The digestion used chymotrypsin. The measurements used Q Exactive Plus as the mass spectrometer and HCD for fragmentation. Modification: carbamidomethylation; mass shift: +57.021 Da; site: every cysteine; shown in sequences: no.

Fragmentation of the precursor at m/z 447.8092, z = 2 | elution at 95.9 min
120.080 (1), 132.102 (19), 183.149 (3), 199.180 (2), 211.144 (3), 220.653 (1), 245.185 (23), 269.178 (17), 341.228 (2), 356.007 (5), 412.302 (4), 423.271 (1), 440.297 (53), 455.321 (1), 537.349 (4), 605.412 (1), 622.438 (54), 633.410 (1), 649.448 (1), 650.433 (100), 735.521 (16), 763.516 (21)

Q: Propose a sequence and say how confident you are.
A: RAIVPILL 0.98

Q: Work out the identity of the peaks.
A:
- 132.102: y1
- 245.185: y2
- 455.321: y4
- 341.228: b3
- 440.297: b4
- 220.653: b4^2
- 537.349: b5
- 269.178: b5^2
- 650.433: b6
- 763.516: b7
- 423.271: b4-NH3
- 633.410: b6-NH3
- 412.302: a4
- 622.438: a6
- 735.521: a7
- 183.149: internal PI-CO
- 211.144: internal PI

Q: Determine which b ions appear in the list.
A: b3, b4, b5, b6 and b7.